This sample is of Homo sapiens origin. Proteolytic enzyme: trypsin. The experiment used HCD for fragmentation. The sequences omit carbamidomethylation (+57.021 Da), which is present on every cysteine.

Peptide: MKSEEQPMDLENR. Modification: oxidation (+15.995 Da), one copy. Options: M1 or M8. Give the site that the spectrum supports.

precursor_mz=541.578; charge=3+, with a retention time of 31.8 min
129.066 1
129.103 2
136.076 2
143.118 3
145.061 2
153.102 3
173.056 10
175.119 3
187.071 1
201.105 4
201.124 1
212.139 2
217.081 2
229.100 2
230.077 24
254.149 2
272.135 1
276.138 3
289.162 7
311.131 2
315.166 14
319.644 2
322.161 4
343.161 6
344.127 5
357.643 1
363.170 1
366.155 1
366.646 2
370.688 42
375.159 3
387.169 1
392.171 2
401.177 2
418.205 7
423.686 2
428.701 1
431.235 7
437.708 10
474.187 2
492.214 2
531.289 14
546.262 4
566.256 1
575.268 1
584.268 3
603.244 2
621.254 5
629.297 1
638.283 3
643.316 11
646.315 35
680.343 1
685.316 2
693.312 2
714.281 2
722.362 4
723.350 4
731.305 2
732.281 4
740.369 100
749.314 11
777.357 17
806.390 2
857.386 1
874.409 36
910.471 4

There is a fit between b6 at 749.314, y6 at 777.357 and y7 at 874.409 and M1, and none between b6 at 749.314, y6 at 777.357 and y7 at 874.409 and M8. The modification is on M1: M[Oxidation]KSEEQPMDLENR.

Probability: 99%
Fragment ions:
175.119: y1
212.139: b2-CH4SO
272.135: y2-NH3
276.138: b2
289.162: y2
311.131: b5++
344.127: internal PMD
363.170: b3
366.155: b6-H2O++
366.646: b6-NH3++
375.159: b6++
401.177: y3-NH3
418.205: y3
423.686: b7++
428.701: y7-H2O++
437.708: y7++
474.187: internal SEEQ
492.214: b4
531.289: y4
566.256: y9++
603.244: b5-H2O
621.254: b5
646.315: y5
685.316: b6-CH4SO
731.305: b6-H2O
732.281: b6-NH3
749.314: b6
777.357: y6
857.386: y7-NH3
874.409: y7